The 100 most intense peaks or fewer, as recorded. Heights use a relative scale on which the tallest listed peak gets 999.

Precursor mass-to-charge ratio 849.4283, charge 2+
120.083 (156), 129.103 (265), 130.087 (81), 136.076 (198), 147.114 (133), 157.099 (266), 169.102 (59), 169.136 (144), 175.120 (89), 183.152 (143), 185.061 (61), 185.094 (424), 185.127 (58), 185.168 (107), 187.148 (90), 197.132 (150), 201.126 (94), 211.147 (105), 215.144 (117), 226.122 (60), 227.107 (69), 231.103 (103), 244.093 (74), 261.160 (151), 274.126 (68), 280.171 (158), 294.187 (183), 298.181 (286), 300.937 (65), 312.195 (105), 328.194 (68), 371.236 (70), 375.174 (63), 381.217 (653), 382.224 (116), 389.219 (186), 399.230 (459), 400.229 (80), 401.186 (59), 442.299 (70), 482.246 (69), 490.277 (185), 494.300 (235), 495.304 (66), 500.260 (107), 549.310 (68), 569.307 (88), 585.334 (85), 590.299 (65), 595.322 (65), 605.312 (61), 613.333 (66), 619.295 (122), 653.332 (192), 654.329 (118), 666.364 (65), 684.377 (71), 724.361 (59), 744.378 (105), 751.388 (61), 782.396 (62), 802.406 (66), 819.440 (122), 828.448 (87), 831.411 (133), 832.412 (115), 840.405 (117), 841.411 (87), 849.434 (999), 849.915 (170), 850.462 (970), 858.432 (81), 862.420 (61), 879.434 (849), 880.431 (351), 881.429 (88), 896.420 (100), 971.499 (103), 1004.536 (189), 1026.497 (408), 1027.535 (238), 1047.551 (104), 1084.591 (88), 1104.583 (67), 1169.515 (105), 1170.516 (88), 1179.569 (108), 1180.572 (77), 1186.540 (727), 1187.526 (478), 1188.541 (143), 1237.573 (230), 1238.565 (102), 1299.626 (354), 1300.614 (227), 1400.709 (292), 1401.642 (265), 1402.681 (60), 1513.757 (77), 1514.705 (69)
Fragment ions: y(1) +K (147.114) | y(2) +N (261.160) | y(4) +GA (389.219) | y(5) +T (490.277) | y(6) +Y (653.332) | y(8) +PE (879.434) | y(9) +F (1026.497) | y(10) +C[Carbamidomethyl] (1186.540) | y(11) +I (1299.626) | y(13) +LT (1513.757) | b(2) +SP (185.094) | b(3) +L (298.181) | b(4) +T (399.230) | y(1)-H2O (129.103) | y(1)-NH3 (130.087) | y(8)-NH3 (862.420) | y(10)-NH3 (1169.515) | b(3)-H2O (280.171) | b(4)-H2O (381.217) | b(5)-H2O (494.300) | a(2) (157.099) | a(4) (371.236) | precursor-H2O²⁺ (840.405) | int. PL-CO (183.152) | int. LT-CO (187.148) | int. LT-H2O (197.132) | int. PL (211.147) | int. LT (215.144) | int. PE (227.107) | int. IC[Carbamidomethyl] (274.126) | int. PLT-H2O (294.187) | int. PLT (312.195) | int. TIC[Carbamidomethyl] (375.174) | immonium F (120.083) | immonium Y (136.076) | b(4)-H2O+i (382.224) | b(5)-H2O+i (495.304) | y(8)+i (880.431) | y(8)+2i (881.429) | y(10)-NH3+i (1170.516)
Sequence: SPLTIC[Carbamidomethyl]FPEYTGANK, very strong, 99%
Mods: carbamidomethylation on C6; Formula: C76H116N18O24S; Error: +17.1 ppm; Explained intensity: 51%; Bonds covered: 11 of 14; Observed mass: 1696.842 Da

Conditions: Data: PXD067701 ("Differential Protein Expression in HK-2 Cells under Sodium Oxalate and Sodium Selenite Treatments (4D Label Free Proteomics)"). The sample was taken from Homo sapiens. enzyme=trypsin. The mass spectrometer used was Q Exactive, with HCD as the fragmentation method.